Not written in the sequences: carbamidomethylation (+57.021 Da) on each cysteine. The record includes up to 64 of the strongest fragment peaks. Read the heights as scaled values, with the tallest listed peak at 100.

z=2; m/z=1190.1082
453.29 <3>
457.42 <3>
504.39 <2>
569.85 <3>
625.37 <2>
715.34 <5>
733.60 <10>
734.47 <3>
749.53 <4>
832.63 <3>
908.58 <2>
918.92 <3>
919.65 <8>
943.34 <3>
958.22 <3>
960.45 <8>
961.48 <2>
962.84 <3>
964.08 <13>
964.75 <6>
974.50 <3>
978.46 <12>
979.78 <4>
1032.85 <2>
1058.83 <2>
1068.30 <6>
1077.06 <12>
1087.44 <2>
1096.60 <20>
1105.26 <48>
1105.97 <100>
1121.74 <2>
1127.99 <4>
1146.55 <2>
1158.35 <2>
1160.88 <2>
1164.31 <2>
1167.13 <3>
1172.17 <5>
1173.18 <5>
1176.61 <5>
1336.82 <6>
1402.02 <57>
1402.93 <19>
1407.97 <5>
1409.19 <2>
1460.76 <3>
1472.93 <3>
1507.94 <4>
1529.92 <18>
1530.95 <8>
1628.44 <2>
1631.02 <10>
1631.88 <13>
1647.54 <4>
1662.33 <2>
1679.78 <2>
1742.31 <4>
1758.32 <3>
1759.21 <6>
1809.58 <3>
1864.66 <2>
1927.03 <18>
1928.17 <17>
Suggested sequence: VAGPQPAQTGAPQGSLGEYLFER[+6.0201]
ID confidence: confident
PTMs: a heavy SILAC label on R23 | Precursor mass error: +2.4 ppm | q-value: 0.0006
Fragment ions:
y12	1402.02
y21^2	1105.26
y12 M+1	1402.93
y14	1529.92
y18	1927.03
y18 M+1	1928.17
y18^2	964.08
b11	978.46
y5	733.60
y15	1631.02
b11-H2O	960.45
y7	919.65
y14 M+1	1530.95
y16	1759.21
y10	1176.61
b8	749.53
y13	1472.93
b16	1460.76
y5 M+1	734.47
y3	457.42
b5	453.29
b9-H2O	832.63
b12-NH3	1058.83
y8	1032.85
b11-H2O M+1	961.48

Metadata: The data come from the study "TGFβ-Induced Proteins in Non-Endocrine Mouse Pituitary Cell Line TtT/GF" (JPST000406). Sample from Mus musculus. Protease: trypsin. The experiment used LTQ Orbitrap as its mass spectrometer. Fragments were measured at unit resolution, so match them within 0.5 m/z.